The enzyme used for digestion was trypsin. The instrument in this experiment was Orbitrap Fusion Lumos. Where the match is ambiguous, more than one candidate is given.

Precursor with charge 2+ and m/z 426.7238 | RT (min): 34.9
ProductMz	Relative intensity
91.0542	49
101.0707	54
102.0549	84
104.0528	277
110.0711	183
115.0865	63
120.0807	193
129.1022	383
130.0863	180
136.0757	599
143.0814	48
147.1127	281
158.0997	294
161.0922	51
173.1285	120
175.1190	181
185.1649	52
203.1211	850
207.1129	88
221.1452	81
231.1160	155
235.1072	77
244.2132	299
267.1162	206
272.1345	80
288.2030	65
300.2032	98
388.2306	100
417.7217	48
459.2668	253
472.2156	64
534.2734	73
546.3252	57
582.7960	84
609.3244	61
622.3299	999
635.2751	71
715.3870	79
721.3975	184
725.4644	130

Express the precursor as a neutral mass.
851.433 Da, from (m/z − 1.00728) × 2.

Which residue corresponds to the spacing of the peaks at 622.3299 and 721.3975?
Between the peaks lies a gap of 99.0676, matching valine (V), for which the residue mass is 99.0684.

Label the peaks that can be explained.
175.1190 [y1 +R], 388.2306 [y3 +VN], 459.2668 [y4 +A], 622.3299 [y5 +Y], 721.3975 [y6 +V], 231.1160 [b2 +MV], 272.1345 [y2-NH3], 203.1211 [a2], 417.7217 [p-H2O^2], 207.1129 [internal YA-CO], 235.1072 [internal YA], 104.0528 [immonium M], 136.0757 [immonium Y]

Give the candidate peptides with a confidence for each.
MVYAVNR, 0.99

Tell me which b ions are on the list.
b2.

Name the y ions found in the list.
y1, y3, y4, y5 and y6.

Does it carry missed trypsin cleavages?
None.

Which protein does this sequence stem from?
Ubiquitin-activating enzyme, putative (EHI_020270, C4M7T9), residues 143 to 149 (shared; other genes: 1).